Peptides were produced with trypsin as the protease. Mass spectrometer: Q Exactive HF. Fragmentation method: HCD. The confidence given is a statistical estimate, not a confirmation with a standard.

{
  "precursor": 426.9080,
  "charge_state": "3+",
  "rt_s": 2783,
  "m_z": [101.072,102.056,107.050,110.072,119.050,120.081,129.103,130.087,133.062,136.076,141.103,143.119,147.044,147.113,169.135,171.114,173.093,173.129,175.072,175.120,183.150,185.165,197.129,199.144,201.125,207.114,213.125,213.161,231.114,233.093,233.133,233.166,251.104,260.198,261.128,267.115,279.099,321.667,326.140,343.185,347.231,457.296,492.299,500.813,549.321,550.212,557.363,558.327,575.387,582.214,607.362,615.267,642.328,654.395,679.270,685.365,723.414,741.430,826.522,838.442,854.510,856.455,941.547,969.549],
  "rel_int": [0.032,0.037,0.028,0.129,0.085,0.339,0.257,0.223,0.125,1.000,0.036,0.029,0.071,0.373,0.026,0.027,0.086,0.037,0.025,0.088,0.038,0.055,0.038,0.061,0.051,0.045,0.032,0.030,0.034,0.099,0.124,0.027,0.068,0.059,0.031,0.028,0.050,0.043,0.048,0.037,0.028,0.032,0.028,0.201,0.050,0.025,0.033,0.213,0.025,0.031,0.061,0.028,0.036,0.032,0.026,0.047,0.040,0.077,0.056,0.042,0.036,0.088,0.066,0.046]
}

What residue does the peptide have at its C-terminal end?
K (lysine).

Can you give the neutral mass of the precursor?
1277.702 Da, which is the difference m/z − 1.00728 multiplied by 3.

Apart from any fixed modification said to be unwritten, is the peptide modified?
No, none to report.

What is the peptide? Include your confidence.
1. YDSSLRPLSIK (confidence 99%)

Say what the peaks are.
{"147.11": "y_1", "260.20": "y_2", "347.23": "y_3", "557.36": "y_5", "457.30": "y_8^2", "500.81": "y_9^2", "558.33": "y_10^2", "279.10": "b_2", "129.10": "y_1-H2O", "130.09": "y_1-NH3", "492.30": "y_9-NH3^2", "549.32": "y_10-H2O^2", "251.10": "a_2", "173.13": "int SL-CO", "175.07": "int SS", "201.13": "int SL", "136.08": "imm(Y)"}